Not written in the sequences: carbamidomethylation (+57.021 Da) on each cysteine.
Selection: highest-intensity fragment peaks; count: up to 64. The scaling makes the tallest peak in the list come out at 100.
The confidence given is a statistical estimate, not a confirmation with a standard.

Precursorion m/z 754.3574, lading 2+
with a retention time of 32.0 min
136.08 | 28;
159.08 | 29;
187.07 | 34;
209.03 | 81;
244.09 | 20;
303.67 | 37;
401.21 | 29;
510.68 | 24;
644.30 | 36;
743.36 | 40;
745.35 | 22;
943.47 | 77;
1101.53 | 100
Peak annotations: 401.21 y3 +PER; 644.30 y5 +NE; 743.36 y6 +V; 943.47 y8 +SL; 1101.53 y10 +GT; 187.07 b2 +GE; 244.09 b3 +G; 159.08 a2; 745.35 p-H2O++; 136.08 imm(Y)
Candidate sequences:
* GEGYGTSLVNEPER (prob. 99%)
Mods: none | Molecular formula: C63H98N18O25 | Theoretical neutral mass: 1506.6951 Da | Intensity explained: 74% | Bond coverage: 7 of 13 | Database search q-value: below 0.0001

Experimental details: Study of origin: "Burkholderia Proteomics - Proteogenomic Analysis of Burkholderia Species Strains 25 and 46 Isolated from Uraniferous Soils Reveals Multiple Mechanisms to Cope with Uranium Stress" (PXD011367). Material from Burkholderia sp. H5.7(2011) was analysed. Recorded for this sample: strain: SRS-46; genome: SAMN08567954; material: cells; treatment: uranyl nitrate; dose: 1000 µM uranium; time: 1 day; medium: 4 M medium with 0.04% yeast extract. The digest was prepared with trypsin. The experiment used Q Exactive as its mass spectrometer.